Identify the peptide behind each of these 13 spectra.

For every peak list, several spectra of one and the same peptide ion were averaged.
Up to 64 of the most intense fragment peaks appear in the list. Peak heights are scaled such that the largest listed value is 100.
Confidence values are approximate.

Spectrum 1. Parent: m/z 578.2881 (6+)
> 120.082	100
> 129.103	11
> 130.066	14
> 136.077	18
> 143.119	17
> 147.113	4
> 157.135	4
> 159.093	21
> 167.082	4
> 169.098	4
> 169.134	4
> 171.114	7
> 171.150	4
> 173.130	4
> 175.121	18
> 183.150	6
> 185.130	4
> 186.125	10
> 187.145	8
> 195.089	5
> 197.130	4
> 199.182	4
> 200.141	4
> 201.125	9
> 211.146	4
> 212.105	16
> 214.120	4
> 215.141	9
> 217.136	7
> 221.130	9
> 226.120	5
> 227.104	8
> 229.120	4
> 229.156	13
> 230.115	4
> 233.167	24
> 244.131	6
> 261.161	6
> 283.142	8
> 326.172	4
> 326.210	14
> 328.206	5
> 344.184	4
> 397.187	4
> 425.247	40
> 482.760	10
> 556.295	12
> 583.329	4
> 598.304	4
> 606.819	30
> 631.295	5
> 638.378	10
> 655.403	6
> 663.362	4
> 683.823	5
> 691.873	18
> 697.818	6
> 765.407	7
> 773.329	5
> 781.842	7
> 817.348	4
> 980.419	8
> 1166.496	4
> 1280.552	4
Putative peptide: LFPNANWYERETWDLFGITFDGHPNLRR
Conf.: 0.90
Peak annotations:
  175.121 y1
  655.403 y5
  328.206 y5²⁺
  425.247 y7²⁺
  482.760 y8²⁺
  556.295 y9²⁺
  606.819 y10²⁺
  663.362 y11²⁺
  691.873 y12²⁺
  765.407 y13²⁺
  261.161 b2
  638.378 y5-NH3
  598.304 y10-NH3²⁺
  233.167 a2
  143.119 int(GI-CO)
  171.114 int(GI)
  187.145 int(IT-CO)
  195.089 int(GH)
  197.130 int(IT-H2O)
  201.125 int(DL-CO)
  212.105 int(PN)
  215.141 int(IT)
  229.120 int(DL)
  283.142 int(PNA)
  397.187 int(PNAN)
  120.082 imm F
  136.077 imm Y
  159.093 imm W

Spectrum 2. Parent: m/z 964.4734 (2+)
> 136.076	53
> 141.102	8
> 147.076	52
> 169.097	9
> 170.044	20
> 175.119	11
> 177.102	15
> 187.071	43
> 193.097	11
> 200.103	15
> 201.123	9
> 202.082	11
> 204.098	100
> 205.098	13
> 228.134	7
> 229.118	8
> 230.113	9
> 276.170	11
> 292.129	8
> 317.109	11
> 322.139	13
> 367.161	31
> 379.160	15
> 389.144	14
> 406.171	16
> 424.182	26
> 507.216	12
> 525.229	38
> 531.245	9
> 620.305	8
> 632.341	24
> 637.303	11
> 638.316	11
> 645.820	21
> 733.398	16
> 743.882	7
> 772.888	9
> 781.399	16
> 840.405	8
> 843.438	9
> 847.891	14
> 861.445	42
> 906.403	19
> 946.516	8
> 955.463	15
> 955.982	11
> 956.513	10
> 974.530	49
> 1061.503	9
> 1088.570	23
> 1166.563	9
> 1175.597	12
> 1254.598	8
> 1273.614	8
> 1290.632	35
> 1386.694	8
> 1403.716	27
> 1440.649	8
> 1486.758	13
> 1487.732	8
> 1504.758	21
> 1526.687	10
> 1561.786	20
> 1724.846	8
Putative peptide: LGFKGETQINSDLTGYGQ
Conf.: 0.99
Peak annotations:
  147.076 y1
  204.098 y2
  367.161 y3
  424.182 y4
  525.229 y5
  638.316 y6
  632.341 b6
  861.445 b8
  974.530 b9
  1088.570 b10
  1175.597 b11
  1290.632 b12
  645.820 b12²⁺
  1403.716 b13
  1504.758 b14
  1561.786 b15
  781.399 b15²⁺
  1724.846 b16
  187.071 y2-NH3
  406.171 y4-H2O
  507.216 y5-H2O
  620.305 y6-H2O
  843.438 b8-H2O
  956.513 b9-H2O
  1273.614 b12-NH3
  637.303 b12-NH3²⁺
  1386.694 b13-NH3
  1486.758 b14-H2O
  1487.732 b14-NH3
  743.882 b14-H2O²⁺
  772.888 b15-NH3²⁺
  955.463 p-H2O²⁺
  177.102 int(GF-CO)
  201.123 int(DL-CO)
  202.082 int(NS)
  205.098 int(GF)
  228.134 int(IN)
  229.118 int(DL)
  230.113 int(TQ)
  276.170 int(FK)
  317.109 int(NSD)
  322.139 int(TGY)
  379.160 int(TGYG)
  136.076 imm Y

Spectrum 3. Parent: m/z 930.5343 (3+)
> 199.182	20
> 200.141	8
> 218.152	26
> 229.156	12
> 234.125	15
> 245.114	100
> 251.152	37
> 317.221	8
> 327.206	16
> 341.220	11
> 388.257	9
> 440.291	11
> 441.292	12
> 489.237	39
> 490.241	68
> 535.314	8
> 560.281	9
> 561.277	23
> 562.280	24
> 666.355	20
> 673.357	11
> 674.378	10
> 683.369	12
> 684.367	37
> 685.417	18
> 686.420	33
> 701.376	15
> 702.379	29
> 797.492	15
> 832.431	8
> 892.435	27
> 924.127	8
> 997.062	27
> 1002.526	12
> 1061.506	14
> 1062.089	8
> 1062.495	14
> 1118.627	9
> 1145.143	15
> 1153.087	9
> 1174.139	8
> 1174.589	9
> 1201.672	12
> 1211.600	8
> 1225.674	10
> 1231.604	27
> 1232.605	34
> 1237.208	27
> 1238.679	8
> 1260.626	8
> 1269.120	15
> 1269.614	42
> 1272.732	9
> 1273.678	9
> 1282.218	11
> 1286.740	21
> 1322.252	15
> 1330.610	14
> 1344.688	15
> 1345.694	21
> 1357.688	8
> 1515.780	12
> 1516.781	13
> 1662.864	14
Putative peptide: LILSQLGEEGRLLAIDRDPQAIAVAK
Conf.: 0.90
Peak annotations:
  218.152 y2
  317.221 y3
  388.257 y4
  797.492 y8
  1225.674 y23²⁺
  1282.218 y24²⁺
  997.062 b18²⁺
  1145.143 b21²⁺
  1201.672 b22²⁺
  1237.208 b23²⁺
  1286.740 b24²⁺
  1322.252 b25²⁺
  200.141 y2-H2O
  199.182 a2

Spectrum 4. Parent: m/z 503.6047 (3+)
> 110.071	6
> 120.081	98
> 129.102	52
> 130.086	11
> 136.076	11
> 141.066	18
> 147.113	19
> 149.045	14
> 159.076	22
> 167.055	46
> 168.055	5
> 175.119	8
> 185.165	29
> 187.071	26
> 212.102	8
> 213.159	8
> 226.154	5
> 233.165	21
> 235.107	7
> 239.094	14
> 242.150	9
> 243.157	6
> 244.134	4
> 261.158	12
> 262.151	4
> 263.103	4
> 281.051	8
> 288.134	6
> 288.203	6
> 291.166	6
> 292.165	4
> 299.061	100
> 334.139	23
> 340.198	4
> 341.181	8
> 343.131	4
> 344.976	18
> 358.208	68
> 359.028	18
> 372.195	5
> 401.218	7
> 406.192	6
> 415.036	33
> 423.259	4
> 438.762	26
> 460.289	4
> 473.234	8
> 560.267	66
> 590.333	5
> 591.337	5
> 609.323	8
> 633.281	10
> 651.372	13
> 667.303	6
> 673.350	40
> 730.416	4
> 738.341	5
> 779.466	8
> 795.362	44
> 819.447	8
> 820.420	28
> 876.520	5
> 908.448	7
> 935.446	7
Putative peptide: KYPEDPKLDYIK
Conf.: 0.90
Peak annotations:
  147.113 y1
  423.259 y3
  651.372 y5
  779.466 y6
  876.520 y7
  438.762 y7²⁺
  609.323 y10²⁺
  292.165 b2
  633.281 b5
  129.102 y1-H2O
  130.086 y1-NH3
  372.195 b3-NH3
  136.076 imm Y

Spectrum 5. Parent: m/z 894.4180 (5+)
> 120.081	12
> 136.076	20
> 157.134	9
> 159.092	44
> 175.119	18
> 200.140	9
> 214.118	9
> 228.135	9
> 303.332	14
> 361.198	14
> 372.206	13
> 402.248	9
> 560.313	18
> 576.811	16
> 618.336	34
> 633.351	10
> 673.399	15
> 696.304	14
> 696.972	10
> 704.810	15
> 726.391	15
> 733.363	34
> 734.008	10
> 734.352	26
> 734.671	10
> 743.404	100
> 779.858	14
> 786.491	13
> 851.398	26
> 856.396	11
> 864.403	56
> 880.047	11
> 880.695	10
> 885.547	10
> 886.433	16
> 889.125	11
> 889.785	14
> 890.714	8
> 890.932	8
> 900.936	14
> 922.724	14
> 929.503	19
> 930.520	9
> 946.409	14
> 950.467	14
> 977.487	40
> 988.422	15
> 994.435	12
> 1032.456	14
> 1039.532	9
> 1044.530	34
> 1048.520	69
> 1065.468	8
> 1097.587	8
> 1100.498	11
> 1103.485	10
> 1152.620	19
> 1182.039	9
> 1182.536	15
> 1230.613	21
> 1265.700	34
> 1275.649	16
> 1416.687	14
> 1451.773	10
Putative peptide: KWSEQDRDTFDPTHDIDLYC[Carbamidomethyl]DQASGLVNIAIMDGTVWR
Conf.: 0.90
Peak annotations:
  175.119 y1
  361.198 y2
  618.336 y5
  733.363 y6
  864.403 y7
  977.487 y8
  1048.520 y9
  1275.649 y11
  704.810 b11²⁺
  696.304 b17³⁺
  1100.498 b18²⁺
  734.008 b18³⁺
  1182.039 b19²⁺
  880.047 b21³⁺
  922.724 b22³⁺
  946.409 b23³⁺
  994.435 b25³⁺
  200.140 int(NI-CO)
  214.118 int(VN)
  228.135 int(NI)
  120.081 imm F
  136.076 imm Y
  159.092 imm W
  734.352 b18³⁺ 13C
  1182.536 b19²⁺ 13C

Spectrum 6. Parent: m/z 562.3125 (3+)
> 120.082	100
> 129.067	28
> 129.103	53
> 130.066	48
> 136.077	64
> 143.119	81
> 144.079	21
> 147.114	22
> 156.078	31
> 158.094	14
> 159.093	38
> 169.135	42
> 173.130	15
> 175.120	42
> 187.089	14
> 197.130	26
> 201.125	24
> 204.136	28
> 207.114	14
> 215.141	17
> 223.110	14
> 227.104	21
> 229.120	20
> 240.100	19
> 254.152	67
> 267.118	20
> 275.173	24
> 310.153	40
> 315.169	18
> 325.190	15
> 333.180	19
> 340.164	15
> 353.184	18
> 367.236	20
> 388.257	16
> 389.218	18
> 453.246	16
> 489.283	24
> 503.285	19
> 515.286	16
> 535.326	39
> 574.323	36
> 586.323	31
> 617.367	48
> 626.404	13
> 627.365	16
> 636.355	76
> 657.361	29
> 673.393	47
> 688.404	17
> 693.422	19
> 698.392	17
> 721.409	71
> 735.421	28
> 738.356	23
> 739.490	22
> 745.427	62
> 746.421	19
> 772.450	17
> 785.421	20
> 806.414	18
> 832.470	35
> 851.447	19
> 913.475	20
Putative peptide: KGLTDAAQQVVAAVEGK
Conf.: 0.99
Peak annotations:
  147.114 y1
  204.136 y2
  333.180 y3
  503.285 y5
  574.323 y6
  673.393 y7
  515.286 b5
  586.323 b6
  657.361 b7
  785.421 b8
  913.475 b9
  129.103 y1-H2O
  315.169 y3-H2O

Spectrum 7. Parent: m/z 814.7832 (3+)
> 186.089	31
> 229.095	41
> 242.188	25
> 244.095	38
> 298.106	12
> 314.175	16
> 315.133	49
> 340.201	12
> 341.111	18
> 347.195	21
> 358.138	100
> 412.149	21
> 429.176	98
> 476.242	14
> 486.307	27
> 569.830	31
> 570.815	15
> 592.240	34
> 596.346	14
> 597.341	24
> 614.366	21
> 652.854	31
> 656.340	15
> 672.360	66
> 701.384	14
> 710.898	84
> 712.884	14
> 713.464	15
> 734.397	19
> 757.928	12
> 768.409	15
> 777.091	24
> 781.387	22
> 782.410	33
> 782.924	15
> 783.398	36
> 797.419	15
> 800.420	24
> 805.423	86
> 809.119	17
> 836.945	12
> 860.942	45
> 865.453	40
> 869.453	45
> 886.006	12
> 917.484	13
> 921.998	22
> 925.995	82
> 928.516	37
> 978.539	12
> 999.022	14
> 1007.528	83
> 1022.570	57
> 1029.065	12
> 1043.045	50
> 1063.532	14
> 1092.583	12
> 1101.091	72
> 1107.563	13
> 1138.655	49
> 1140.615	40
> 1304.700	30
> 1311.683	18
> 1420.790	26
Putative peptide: LKGSTLLGHDPANPLKQPVEAEK
Conf.: 0.99
Peak annotations:
  347.195 y3
  476.242 y4
  672.360 y6
  800.420 y7
  928.516 y8
  1138.655 y10
  569.830 y10²⁺
  1420.790 y13
  710.898 y13²⁺
  768.409 y14²⁺
  836.945 y15²⁺
  865.453 y16²⁺
  921.998 y17²⁺
  978.539 y18²⁺
  1029.065 y19²⁺
  1101.091 y21²⁺
  734.397 y21³⁺
  777.091 y22³⁺
  242.188 b2
  713.464 b7
  1022.570 b10
  1304.700 b13
  652.854 b13²⁺
  701.384 b14²⁺
  757.928 b15²⁺
  886.006 b17²⁺
  782.410 y7-H2O
  783.398 y7-NH3
  1092.583 y21-NH3²⁺
  809.119 p-NH3³⁺
  186.089 int(AN)

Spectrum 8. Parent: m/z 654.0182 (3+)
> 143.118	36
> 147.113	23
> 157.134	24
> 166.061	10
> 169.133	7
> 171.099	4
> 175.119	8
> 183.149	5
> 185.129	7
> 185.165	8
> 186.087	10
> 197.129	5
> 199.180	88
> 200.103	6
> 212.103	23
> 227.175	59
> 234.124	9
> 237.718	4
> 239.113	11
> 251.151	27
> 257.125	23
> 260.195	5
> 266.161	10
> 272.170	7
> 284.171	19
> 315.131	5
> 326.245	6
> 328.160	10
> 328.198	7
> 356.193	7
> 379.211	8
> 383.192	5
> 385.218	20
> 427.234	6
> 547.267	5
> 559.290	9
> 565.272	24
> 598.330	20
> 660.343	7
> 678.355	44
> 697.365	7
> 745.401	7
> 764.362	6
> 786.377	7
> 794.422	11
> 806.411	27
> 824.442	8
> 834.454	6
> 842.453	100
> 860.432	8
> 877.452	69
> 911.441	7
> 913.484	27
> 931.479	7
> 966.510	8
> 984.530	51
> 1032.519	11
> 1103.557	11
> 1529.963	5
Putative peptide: LHQEGIQAVAAPFNVTHK
Conf.: 0.99
Peak annotations:
  147.113 y1
  284.171 y2
  385.218 y3
  598.330 y5
  745.401 y6
  842.453 y7
  913.484 y8
  984.530 y9
  251.151 b2
  379.211 b3
  565.272 b5
  678.355 b6
  806.411 b7
  877.452 b8
  266.161 y2-H2O
  824.442 y7-H2O
  966.510 y9-H2O
  547.267 b5-H2O
  660.343 b6-H2O
  860.432 b8-NH3
  200.103 int(QA)
  239.113 int(TH)
  315.131 int(QEG)
  559.290 int(PFNVT)

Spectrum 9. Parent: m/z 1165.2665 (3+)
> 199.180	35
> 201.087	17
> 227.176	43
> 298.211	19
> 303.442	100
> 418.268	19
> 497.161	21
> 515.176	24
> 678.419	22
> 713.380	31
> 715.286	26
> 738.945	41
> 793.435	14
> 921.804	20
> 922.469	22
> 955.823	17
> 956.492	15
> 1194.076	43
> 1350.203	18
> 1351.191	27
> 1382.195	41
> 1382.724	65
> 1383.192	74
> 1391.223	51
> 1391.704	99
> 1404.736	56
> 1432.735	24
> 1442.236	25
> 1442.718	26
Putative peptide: LLAEGQTPLALPEHFDQQTPDSQLADFISLAK
Conf.: 0.90
Peak annotations:
  418.268 y4
  678.419 y6
  793.435 y7
  1404.736 y13
  1194.076 y21²⁺
  1391.223 y25²⁺
  227.176 b2
  298.211 b3
  713.380 b7
  1351.191 b25²⁺
  1382.195 y25-H2O²⁺
  1382.724 y25-NH3²⁺
  1432.735 y26-H2O²⁺
  922.469 b17-NH3²⁺
  199.180 a2
  201.087 int(AE)
  1391.704 y25²⁺ 13C

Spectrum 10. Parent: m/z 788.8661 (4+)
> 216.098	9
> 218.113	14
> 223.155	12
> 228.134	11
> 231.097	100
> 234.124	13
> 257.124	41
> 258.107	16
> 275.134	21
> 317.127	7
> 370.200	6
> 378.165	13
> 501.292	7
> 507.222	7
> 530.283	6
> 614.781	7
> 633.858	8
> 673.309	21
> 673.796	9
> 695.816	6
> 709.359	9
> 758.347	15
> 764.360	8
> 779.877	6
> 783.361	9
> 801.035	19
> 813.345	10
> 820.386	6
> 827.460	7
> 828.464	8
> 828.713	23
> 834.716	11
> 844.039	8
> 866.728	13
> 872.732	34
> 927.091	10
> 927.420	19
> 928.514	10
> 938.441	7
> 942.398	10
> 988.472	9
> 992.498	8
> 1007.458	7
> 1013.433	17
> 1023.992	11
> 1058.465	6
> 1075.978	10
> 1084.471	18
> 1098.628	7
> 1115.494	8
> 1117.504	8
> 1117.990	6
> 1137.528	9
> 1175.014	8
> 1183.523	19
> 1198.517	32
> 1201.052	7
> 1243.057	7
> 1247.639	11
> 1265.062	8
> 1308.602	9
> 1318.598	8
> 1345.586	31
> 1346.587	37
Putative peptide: LHHIMLDIHHAC[Carbamidomethyl]VEHGGEGEQTNYVQGA
Conf.: 0.90
Peak annotations:
  275.134 y3
  501.292 b4
  1247.639 b10
  758.347 b20³⁺
  1201.052 b21²⁺
  801.035 b21³⁺
  834.716 b22³⁺
  1308.602 b23²⁺
  872.732 b23³⁺
  927.091 b24³⁺
  257.124 y3-H2O
  258.107 y3-NH3
  370.200 b3-H2O
  1243.057 b22-NH3²⁺
  223.155 a2
  507.222 int(QTNY)
  927.420 b24³⁺ 13C

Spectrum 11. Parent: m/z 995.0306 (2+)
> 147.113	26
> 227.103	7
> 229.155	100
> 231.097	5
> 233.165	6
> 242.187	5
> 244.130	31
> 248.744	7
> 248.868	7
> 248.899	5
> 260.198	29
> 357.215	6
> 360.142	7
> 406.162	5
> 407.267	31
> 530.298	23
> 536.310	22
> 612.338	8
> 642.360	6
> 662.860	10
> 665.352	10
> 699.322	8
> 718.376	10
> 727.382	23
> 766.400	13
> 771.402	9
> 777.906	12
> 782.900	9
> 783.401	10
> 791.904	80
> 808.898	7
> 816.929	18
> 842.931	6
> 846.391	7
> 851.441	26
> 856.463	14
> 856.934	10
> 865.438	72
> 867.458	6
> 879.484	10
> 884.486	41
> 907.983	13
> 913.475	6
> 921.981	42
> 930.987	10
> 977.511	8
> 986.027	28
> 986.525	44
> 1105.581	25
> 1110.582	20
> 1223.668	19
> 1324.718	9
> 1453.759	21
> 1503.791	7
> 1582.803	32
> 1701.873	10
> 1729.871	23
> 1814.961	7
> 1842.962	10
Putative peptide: KVEERELPELTEEFIK
Conf.: 0.99
Peak annotations:
  147.113 y1
  260.198 y2
  407.267 y3
  536.310 y4
  665.352 y5
  766.400 y6
  879.484 y7
  1105.581 y9
  816.929 y13²⁺
  930.987 y15²⁺
  357.215 b3
  642.360 b5
  771.402 b6
  884.486 b7
  1110.582 b9
  1223.668 b10
  612.338 b10²⁺
  1324.718 b11
  662.860 b11²⁺
  1453.759 b12
  727.382 b12²⁺
  1582.803 b13
  791.904 b13²⁺
  1729.871 b14
  865.438 b14²⁺
  1842.962 b15
  921.981 b15²⁺
  242.187 y2-H2O
  867.458 b7-NH3
  718.376 b12-H2O²⁺
  782.900 b13-H2O²⁺
  913.475 b15-NH3²⁺
  1701.873 a14
  1814.961 a15
  986.027 p-H2O²⁺
  986.525 p-NH3²⁺
  227.103 int(PE)
  231.097 int(TE)
  360.142 int(TEE)
  406.162 int(EEF)
  699.322 int(PELTEE)
  783.401 b13-H2O²⁺ 13C

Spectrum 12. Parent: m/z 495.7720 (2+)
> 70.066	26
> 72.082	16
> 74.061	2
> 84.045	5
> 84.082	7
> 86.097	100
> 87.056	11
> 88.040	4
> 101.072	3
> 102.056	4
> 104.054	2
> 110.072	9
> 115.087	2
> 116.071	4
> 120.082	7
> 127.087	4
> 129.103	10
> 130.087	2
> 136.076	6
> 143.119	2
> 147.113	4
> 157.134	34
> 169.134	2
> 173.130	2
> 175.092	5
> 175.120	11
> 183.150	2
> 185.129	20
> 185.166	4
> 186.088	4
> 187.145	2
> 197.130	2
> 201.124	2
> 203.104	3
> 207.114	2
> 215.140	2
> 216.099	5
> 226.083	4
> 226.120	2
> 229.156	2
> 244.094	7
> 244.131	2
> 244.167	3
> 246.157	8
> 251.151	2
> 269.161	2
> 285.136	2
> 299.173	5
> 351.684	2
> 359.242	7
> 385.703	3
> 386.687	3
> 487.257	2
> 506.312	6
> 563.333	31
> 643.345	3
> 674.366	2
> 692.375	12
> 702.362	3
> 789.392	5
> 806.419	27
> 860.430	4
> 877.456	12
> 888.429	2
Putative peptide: LANEGFIAR
Conf.: 0.99
Peak annotations:
  175.120 y1
  246.157 y2
  359.242 y3
  506.312 y4
  563.333 y5
  692.375 y6
  806.419 y7
  877.456 y8
  185.129 b2
  299.173 b3
  674.366 y6-H2O
  789.392 y7-NH3
  860.430 y8-NH3
  157.134 a2
  487.257 p-NH3²⁺
  186.088 int(AN)
  216.099 int(NE-CO)
  226.083 int(NE-H2O)
  244.094 int(NE)
  84.045 imm E-H2O
  86.097 imm L/I
  87.056 imm N
  102.056 imm E
  120.082 imm F

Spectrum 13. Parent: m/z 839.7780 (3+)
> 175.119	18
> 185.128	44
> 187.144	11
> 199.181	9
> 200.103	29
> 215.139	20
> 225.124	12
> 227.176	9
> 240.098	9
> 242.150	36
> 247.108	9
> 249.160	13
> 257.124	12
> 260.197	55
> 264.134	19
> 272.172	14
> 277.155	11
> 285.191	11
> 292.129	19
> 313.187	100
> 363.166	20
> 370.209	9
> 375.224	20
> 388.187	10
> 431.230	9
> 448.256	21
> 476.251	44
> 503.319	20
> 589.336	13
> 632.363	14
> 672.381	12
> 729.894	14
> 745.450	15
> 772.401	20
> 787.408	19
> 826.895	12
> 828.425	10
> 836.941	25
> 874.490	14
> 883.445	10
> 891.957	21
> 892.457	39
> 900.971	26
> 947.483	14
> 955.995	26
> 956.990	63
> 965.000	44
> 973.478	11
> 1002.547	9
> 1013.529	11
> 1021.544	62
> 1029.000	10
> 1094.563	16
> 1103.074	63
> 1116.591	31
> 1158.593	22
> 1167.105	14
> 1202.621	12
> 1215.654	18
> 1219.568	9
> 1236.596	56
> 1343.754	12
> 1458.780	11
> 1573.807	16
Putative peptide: LAQYIQQVDDKVNQELEKDLK
Conf.: 0.99
Peak annotations:
  260.197 y2
  375.224 y3
  503.319 y4
  632.363 y5
  745.450 y6
  874.490 y7
  1002.547 y8
  1116.591 y9
  1215.654 y10
  1343.754 y11
  672.381 y11²⁺
  1458.780 y12
  729.894 y12²⁺
  1573.807 y13
  787.408 y13²⁺
  836.941 y14²⁺
  900.971 y15²⁺
  965.000 y16²⁺
  1021.544 y17²⁺
  1103.074 y18²⁺
  1167.105 y19²⁺
  1202.621 y20²⁺
  185.128 b2
  313.187 b3
  476.251 b4
  589.336 b5
  892.457 y15-NH3²⁺
  955.995 y16-H2O²⁺
  1094.563 y18-NH3²⁺
  1158.593 y19-NH3²⁺
  828.425 b7-NH3
  285.191 a3
  448.256 a4
  200.103 int(AQ)
  242.150 int(IQ)
  249.160 int(YI-CO)
  257.124 int(QQ)
  264.134 int(QY-CO)
  277.155 int(YI)
  292.129 int(QY)
  363.166 int(AQY)
  370.209 int(IQQ)

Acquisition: Sample species: Escherichia coli. The peptide ions were fragmented by HCD.